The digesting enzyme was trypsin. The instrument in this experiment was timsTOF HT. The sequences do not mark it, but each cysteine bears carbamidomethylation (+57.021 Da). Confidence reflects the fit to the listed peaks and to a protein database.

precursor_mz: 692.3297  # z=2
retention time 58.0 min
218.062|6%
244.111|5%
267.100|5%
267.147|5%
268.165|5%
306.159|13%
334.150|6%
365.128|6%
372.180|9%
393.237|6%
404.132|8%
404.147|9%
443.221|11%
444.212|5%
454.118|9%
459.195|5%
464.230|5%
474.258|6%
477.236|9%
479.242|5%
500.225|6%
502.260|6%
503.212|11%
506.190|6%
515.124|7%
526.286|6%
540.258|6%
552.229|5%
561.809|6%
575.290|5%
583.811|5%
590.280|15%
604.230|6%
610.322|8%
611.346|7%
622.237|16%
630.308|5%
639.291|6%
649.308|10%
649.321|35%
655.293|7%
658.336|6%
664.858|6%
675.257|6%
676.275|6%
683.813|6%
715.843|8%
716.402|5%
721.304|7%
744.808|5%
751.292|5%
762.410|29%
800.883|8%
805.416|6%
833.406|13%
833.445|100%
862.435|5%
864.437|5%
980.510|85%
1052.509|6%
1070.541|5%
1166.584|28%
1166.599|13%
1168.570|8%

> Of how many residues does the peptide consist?
Peptide length = 11 residues.

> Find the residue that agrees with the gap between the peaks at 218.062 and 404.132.
The separation is 186.070, consistent with tryptophan (W) at residue mass 186.079.

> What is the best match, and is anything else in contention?
1. GCWFALEEMIK, secure, 99%

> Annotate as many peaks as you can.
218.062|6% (b2+)
244.111|5% (n/a)
267.100|5% (n/a)
267.147|5% (n/a)
268.165|5% (n/a)
306.159|13% (n/a)
334.150|6% (n/a)
365.128|6% (n/a)
372.180|9% (n/a)
393.237|6% (n/a)
404.132|8% (b3+)
404.147|9% (n/a)
443.221|11% (n/a)
444.212|5% (n/a)
454.118|9% (n/a)
459.195|5% (n/a)
464.230|5% (n/a)
474.258|6% (n/a)
477.236|9% (n/a)
479.242|5% (n/a)
500.225|6% (n/a)
502.260|6% (y4-H2O+)
503.212|11% (n/a)
506.190|6% (n/a)
515.124|7% (n/a)
526.286|6% (n/a)
540.258|6% (n/a)
552.229|5% (n/a)
561.809|6% (n/a)
575.290|5% (y9-NH3++)
583.811|5% (y9++)
590.280|15% (n/a)
604.230|6% (b5-H2O+)
610.322|8% (n/a)
611.346|7% (n/a)
622.237|16% (b5+)
630.308|5% (n/a)
639.291|6% (n/a)
649.308|10% (n/a)
649.321|35% (y5+)
655.293|7% (y10-NH3++)
658.336|6% (n/a)
664.858|6% (n/a)
675.257|6% (n/a)
676.275|6% (n/a)
683.813|6% (parent-NH3++)
715.843|8% (n/a)
716.402|5% (n/a)
721.304|7% (n/a)
744.808|5% (n/a)
751.292|5% (n/a)
762.410|29% (y6+)
800.883|8% (n/a)
805.416|6% (n/a)
833.406|13% (n/a)
833.445|100% (y7+)
862.435|5% (n/a)
864.437|5% (n/a)
980.510|85% (y8+)
1052.509|6% (n/a)
1070.541|5% (n/a)
1166.584|28% (y9+)
1166.599|13% (n/a)
1168.570|8% (n/a)